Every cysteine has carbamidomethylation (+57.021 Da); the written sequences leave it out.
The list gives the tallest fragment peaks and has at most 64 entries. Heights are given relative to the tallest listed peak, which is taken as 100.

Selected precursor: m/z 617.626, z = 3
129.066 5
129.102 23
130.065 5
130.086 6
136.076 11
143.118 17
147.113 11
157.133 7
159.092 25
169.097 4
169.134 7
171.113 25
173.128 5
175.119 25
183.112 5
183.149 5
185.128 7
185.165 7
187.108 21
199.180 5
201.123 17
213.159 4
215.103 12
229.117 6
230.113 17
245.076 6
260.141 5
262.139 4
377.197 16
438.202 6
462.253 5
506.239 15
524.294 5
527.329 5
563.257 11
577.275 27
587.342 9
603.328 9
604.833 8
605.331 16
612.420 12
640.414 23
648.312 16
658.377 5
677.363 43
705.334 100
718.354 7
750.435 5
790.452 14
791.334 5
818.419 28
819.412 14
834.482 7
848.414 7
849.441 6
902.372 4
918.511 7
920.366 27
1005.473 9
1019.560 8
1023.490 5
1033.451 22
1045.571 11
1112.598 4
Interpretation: MKGETEDEILGAAEAMR
ID confidence: 99%
Mods: none; Chemical formula: C75H127N21O29S2; Theoretical neutral mass: 1849.8550 Da; Share of listed intensity explained: 35%; Bond coverage: 9 of 16; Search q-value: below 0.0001; Precursor neutral mass: 1849.856 Da; Order not fixed by the main ion series: M1-K2, G3-E8, A15-M16
Fragment matches:
129.066 5 unknown
129.102 23 unknown
130.065 5 unknown
130.086 6 unknown
136.076 11 unknown
143.118 17 unknown
147.113 11 unknown
157.133 7 unknown
159.092 25 unknown
169.097 4 unknown
169.134 7 unknown
171.113 25 unknown
173.128 5 unknown
175.119 25 y(1)
183.112 5 unknown
183.149 5 unknown
185.128 7 unknown
185.165 7 unknown
187.108 21 unknown
199.180 5 unknown
201.123 17 unknown
213.159 4 unknown
215.103 12 unknown
229.117 6 unknown
230.113 17 unknown
245.076 6 unknown
260.141 5 b(2)
262.139 4 unknown
377.197 16 y(3)
438.202 6 unknown
462.253 5 unknown
506.239 15 y(4)
524.294 5 unknown
527.329 5 unknown
563.257 11 unknown
577.275 27 y(5)
587.342 9 unknown
603.328 9 unknown
604.833 8 unknown
605.331 16 unknown
612.420 12 unknown
640.414 23 unknown
648.312 16 y(6)
658.377 5 unknown
677.363 43 unknown
705.334 100 y(7)
718.354 7 unknown
750.435 5 unknown
790.452 14 unknown
791.334 5 unknown
818.419 28 y(8)
819.412 14 unknown
834.482 7 unknown
848.414 7 unknown
849.441 6 unknown
902.372 4 unknown
918.511 7 unknown
920.366 27 b(8)
1005.473 9 unknown
1019.560 8 unknown
1023.490 5 unknown
1033.451 22 b(9)
1045.571 11 unknown
1112.598 4 unknown

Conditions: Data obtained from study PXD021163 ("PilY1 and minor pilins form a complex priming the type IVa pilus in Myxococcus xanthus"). The sample material stems from Myxococcus xanthus DK 1622. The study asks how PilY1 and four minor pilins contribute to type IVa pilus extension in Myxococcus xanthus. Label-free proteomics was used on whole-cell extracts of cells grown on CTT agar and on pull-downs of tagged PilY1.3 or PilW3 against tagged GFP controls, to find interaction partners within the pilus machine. Recorded for this sample: strain: DK1622 derivative. Protein cleavage by trypsin. Run on Q Exactive.